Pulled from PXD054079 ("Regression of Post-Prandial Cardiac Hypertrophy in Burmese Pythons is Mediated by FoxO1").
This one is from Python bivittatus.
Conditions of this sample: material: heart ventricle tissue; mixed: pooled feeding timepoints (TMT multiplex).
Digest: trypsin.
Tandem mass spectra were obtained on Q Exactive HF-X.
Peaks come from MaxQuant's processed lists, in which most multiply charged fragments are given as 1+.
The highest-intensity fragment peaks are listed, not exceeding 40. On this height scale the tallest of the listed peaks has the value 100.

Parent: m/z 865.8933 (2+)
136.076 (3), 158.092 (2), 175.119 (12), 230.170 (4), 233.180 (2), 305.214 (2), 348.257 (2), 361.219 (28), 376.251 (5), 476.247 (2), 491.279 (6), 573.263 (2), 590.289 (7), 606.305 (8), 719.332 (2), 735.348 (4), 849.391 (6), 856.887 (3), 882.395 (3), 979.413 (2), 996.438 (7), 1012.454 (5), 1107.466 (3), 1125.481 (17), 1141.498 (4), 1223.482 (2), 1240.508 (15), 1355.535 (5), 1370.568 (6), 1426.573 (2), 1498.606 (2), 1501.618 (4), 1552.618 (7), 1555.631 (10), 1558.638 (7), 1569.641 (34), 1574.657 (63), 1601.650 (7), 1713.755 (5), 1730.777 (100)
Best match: [TMTpro]-ADDENYENDSVR
Certainty: confident, 99%
Modifications: a TMTpro tag on the N-terminus
Formula: C64[13C]7H108N18[15N]2O30
Monoisotopic mass: 1729.7716 Da
Intensity explained: 64%
Bond coverage: 10 of 11
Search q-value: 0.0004
Protein: Dystrobrevin alpha isoform X1 (DTNA, A0A9F5J4H5)
Residues: 717-728
Protein's organism: Python bivittatus
Stretches of unproven order: S10-V11
Ion assignments:
* 136.076 = immonium Y
* 158.092 = y1-NH3+
* 175.119 = y1+
* 305.214 = intact tag
* 348.257 = a1+
* 361.219 = y3+
* 376.251 = b1+
* 476.247 = y4+
* 491.279 = b2+
* 573.263 = y5-NH3+
* 590.289 = y5+
* 606.305 = b3+
* 719.332 = y6+
* 735.348 = b4+
* 849.391 = b5+
* 856.887 = parent-H2O++
* 882.395 = y7+
* 979.413 = y8-NH3+
* 996.438 = y8+
* 1012.454 = b6+
* 1107.466 = y9-H2O+
* 1125.481 = y9+
* 1141.498 = b7+
* 1223.482 = y10-NH3+
* 1240.508 = y10+
* 1355.535 = y11+
* 1370.568 = b9+
* 1730.777 = parent+